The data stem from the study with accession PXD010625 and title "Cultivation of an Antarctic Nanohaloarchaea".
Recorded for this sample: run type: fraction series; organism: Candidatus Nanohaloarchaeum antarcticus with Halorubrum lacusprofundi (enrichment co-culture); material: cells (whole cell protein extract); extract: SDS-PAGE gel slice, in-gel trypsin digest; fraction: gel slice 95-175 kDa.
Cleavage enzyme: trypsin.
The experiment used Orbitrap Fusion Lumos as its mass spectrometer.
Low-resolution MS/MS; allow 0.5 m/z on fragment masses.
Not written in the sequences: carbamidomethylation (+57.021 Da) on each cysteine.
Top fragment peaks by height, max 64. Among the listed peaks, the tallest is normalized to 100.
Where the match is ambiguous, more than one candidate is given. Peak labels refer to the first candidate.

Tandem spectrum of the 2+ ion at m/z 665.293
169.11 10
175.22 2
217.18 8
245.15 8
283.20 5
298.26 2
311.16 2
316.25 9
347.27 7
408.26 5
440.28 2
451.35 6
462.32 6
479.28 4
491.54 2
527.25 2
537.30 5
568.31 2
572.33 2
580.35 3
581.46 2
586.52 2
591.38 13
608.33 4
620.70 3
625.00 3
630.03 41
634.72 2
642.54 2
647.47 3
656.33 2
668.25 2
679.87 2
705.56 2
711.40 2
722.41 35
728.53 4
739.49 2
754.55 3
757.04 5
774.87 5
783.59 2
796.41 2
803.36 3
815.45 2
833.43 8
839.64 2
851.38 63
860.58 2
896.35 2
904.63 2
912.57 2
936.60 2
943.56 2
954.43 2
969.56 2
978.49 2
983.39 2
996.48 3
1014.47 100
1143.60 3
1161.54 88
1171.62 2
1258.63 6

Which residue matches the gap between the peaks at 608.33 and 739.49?
The observed gap, 131.16, agrees with the residue mass of methionine (M), 131.04.

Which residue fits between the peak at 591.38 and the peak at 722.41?
Delta = 131.03; match: methionine (M) (residue mass 131.04).

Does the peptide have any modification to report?
Nope.

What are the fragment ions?
1014.47  y8
1161.54  y9
851.38  y7
630.03  y10²⁺
722.41  y6
591.38  y5
169.11  b2
316.25  b3
833.43  y7-H2O
347.27  y3
1258.63  y10
462.32  y4
451.35  a4
608.33  b5
479.28  b4
580.35  a5
1143.60  y9-H2O
996.48  y8-H2O
739.49  b6
572.33  y9-H2O²⁺
983.39  b8
298.26  b3-H2O
175.22  y1

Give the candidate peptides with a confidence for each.
APFYEMEDATR (0.99)

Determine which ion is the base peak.
m/z 1014.47 = y8; the last 8 residues (YEMEDATR), charge 1+.